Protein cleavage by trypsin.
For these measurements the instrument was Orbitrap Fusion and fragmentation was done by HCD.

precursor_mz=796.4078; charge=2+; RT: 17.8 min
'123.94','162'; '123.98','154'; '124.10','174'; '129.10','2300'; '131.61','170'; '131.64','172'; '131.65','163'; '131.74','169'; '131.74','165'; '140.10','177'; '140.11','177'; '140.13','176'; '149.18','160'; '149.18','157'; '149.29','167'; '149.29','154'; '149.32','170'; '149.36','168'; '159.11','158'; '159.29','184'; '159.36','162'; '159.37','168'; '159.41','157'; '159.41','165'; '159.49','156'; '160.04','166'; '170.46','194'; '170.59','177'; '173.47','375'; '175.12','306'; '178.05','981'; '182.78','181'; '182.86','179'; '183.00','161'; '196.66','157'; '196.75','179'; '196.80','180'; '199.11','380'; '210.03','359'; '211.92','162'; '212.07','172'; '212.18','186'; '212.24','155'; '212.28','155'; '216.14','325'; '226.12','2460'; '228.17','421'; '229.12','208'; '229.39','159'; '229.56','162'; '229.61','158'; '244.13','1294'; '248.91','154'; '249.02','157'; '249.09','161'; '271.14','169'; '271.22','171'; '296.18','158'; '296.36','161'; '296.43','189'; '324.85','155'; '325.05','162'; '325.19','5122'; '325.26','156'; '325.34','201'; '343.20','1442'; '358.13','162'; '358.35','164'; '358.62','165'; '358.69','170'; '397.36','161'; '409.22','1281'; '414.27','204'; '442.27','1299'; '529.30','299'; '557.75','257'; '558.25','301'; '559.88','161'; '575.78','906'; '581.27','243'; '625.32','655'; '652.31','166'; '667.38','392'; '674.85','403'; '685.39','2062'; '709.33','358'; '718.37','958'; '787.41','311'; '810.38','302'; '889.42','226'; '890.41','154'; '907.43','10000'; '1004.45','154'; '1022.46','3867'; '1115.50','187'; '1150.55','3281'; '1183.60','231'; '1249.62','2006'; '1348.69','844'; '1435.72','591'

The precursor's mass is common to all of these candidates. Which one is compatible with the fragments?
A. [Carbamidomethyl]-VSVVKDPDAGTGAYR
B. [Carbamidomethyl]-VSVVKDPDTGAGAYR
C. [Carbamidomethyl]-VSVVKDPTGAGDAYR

Final answer: C, [Carbamidomethyl]-VSVVKDPTGAGDAYR. Matched ions (b and y): 18 for A, 18 for B and 21 for C.

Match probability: 85%
Identified fragments:
a1 129.10
y1 175.12
int(PT) 199.11
a2 216.14
b2-H2O 226.12
int(VK) 228.17
b2 244.13
b3-H2O 325.19
b3 343.20
y3 409.22
a4 414.27
b4 442.27
y11^2 575.78
y5 581.27
y12^2 625.32
y6 652.31
b6-H2O 667.38
y13^2 674.85
b6 685.39
y7 709.33
y14^2 718.37
prec-H2O^2 787.41
y8 810.38
y9-H2O 889.42
y9-NH3 890.41
y9 907.43
y10-H2O 1004.45
y10 1022.46
y11 1150.55
b12 1183.60
y12 1249.62
y13 1348.69
y14 1435.72